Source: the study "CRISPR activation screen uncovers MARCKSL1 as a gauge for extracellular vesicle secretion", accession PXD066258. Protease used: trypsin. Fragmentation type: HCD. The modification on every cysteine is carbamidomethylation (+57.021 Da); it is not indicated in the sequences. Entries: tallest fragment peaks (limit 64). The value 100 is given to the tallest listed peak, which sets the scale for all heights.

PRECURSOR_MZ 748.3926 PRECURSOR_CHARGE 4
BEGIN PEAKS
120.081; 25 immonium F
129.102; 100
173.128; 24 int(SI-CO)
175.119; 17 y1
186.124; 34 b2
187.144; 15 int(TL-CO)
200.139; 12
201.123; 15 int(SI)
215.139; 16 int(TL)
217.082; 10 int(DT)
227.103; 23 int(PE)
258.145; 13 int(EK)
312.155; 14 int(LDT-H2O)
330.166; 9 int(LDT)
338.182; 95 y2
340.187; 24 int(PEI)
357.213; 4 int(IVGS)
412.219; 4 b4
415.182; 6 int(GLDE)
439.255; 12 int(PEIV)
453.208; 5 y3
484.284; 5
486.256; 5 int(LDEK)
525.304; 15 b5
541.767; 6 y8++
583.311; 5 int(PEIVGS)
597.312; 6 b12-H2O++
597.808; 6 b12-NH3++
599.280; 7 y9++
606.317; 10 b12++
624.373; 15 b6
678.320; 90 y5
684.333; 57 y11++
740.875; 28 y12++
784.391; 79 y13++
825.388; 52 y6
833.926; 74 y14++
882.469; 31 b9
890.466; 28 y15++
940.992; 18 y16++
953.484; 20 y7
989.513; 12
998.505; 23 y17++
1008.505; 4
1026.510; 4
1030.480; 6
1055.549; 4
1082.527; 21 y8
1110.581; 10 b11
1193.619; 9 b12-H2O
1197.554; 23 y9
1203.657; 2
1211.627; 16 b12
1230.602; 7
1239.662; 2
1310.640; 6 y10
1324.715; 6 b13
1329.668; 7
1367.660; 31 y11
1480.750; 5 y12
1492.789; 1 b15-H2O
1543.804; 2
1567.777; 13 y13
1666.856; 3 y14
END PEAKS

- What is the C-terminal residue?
  Arginine, R.

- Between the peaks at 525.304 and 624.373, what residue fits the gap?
  The gap amounts to 99.069; the matching residue is valine (V) at residue mass 99.068.

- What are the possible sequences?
  GKPEIVGSNLDTLVSIGLDEKFPQDYR
Probability: 99%

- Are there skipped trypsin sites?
  The number of missed sites is 1: after K21.

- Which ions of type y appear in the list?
  y1, y2, y3, y5, y6, y7, y8, y9, y10, y11, y12, y13, y14, y15, y16 and y17.